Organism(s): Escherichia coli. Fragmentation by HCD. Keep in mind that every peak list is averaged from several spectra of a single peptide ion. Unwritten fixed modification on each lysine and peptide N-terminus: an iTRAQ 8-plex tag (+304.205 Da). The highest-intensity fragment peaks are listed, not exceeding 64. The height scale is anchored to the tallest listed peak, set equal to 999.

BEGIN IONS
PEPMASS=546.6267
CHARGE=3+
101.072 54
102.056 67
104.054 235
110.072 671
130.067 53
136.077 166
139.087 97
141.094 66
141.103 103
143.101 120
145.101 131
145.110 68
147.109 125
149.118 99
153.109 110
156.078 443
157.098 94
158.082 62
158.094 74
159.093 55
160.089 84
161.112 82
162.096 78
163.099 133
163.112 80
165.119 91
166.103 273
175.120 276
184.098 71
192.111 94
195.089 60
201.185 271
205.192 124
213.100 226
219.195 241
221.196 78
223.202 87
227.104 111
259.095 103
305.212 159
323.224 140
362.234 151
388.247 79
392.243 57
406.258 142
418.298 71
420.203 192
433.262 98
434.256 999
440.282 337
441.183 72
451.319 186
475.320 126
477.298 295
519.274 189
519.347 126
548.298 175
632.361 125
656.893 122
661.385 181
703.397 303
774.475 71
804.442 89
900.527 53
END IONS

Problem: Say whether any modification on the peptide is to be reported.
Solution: No.

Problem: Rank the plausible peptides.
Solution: TAPEMTALVGGMR
Reliability: 0.99

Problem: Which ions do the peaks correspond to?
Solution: E immonium (102.06), M immonium (104.05), y1-17 (158.09), y1 (175.12), tag ion (305.21), b1 (406.26), y4 (420.20), b2 (477.30), y5 (519.27), y6 (632.36), b4 (703.40), y8 (804.44)